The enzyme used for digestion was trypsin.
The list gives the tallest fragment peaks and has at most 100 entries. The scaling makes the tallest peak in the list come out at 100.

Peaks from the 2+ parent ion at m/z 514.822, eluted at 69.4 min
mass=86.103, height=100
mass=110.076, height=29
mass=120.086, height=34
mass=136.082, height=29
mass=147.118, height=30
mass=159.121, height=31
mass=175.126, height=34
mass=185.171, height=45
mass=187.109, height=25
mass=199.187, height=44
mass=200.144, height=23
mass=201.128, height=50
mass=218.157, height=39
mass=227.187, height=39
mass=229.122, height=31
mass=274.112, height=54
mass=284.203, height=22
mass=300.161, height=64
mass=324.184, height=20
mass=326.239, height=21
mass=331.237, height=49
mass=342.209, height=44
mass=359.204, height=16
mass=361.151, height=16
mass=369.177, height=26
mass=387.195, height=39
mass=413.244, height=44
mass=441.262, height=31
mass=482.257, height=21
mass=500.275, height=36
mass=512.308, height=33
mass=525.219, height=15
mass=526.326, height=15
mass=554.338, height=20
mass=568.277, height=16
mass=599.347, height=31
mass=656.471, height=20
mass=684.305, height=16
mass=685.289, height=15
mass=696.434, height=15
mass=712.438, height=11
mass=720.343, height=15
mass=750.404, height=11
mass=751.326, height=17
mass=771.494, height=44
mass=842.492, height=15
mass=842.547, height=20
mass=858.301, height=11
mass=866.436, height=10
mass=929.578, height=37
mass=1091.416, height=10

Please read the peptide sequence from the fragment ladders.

The precursor has m/z 514.822 and charge 2+, which gives a neutral mass of 1027.629 Da.

The y series is read from the C-terminus and starts from water plus a proton (19.018):
y1 147.118: +128.100 = K
y2 218.157: +71.039 = A
y3 331.237: +113.080 = L/I
y? 656.471: +325.234 = a stretch that the mass alone does not identify
y? 771.494: +115.023 = D
y? 842.547: +71.053 = A
y? 929.578: +87.031 = S
Last y -> MH+ (whole peptide): 99.06 = V

b ladder, read from the N-terminal end, beginning with a proton (1.007):
b2 187.109: +186.102 = possibly S + V (order not shown)
b? 599.347: +412.238 = a stretch that the mass alone does not identify

Given the precursor mass, the b ion at 599.347 and the y ion at 656.471 break bonds that are 226.17 apart: possibly L/I + L/I
Given the precursor mass, the b ion at 599.347 and the y ion at 331.237 break bonds that are 99.06 apart: V

Together the steps give VSAD[gap 226.17]VLAK, with each open stretch written as its mass. Read L as L or I.

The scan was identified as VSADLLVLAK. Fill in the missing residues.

226.17 = LL (calculated 226.168)
Its calculated mass is 1027.628 Da, and the precursor gives 1027.629.

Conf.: high
Explained peaks: y(1) 147.118 | y(2) 218.157 | y(3) 331.237 | y(6) 656.471 | y(7) 771.494 | y(8) 842.547 | y(9) 929.578 | b(2) 187.109 | b(6) 599.347 | y(2)-H2O 200.144 | y(2)-NH3 201.128 | a(2) 159.121 | internal-VLA 284.203 | internal-ADL 300.161 | internal-DLL 342.209 | internal-SADL 387.195 | internal-ADLL 413.244